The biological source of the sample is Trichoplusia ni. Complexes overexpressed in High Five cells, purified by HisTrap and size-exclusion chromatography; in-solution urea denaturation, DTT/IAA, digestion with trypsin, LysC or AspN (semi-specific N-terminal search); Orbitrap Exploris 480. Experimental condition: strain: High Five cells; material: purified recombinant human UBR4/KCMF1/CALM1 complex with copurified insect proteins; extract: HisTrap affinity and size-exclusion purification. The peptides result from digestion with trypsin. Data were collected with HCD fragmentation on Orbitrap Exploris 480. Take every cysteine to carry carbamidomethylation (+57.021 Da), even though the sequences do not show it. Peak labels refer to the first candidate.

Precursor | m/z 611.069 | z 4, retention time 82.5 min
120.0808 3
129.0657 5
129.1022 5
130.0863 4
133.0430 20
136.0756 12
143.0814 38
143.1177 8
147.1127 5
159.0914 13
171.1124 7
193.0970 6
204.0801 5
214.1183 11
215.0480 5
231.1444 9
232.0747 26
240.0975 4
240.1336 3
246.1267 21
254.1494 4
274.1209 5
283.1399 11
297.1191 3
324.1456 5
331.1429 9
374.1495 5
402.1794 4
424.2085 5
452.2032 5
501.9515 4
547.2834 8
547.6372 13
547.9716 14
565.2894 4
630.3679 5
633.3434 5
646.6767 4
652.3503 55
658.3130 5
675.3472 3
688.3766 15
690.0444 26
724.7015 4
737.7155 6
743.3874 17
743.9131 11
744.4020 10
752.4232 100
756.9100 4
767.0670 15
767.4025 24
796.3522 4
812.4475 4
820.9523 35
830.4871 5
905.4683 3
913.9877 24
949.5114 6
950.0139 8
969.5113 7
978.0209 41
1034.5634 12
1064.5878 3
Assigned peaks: y1 (147.1127); y6 (630.3679); y8 (830.4871); y10 (1064.5878); y14(2+) (752.4232); y14(3+) (501.9515); y15(2+) (820.9523); y15(3+) (547.6372); y16(2+) (913.9877); y17(2+) (949.5114); y17(3+) (633.3434); y18(2+) (978.0209); y18(3+) (652.3503); y19(2+) (1034.5634); y19(3+) (690.0444); y20(3+) (743.3874); y21(3+) (767.0670); b1 (143.0814); b2 (214.1183); b3 (374.1495); y1-H2O (129.1022); y1-NH3 (130.0863); y14-NH3(2+) (743.9131); y18-NH3(2+) (969.5113); int. GA (129.0657); int. IG-CO (143.1177); int. IG (171.1124); int. AC-CO (204.0801); int. AC (232.0747); int. CI-CO (246.1267); int. CI (274.1209); int. WH (324.1456); int. CIG (331.1429); int. ACIG (402.1794); int. GAWH (452.2032); immonium F (120.0808); immonium C(cam) (133.0430); immonium W (159.0914); y15(3+) isotope (547.9716); y21(3+) isotope (767.4025); y17(2+) isotope (950.0139)
Rank 1: [Carbamyl]-VACIGAWHPSRVSFTVARAGQK, 80%; else something else, 20%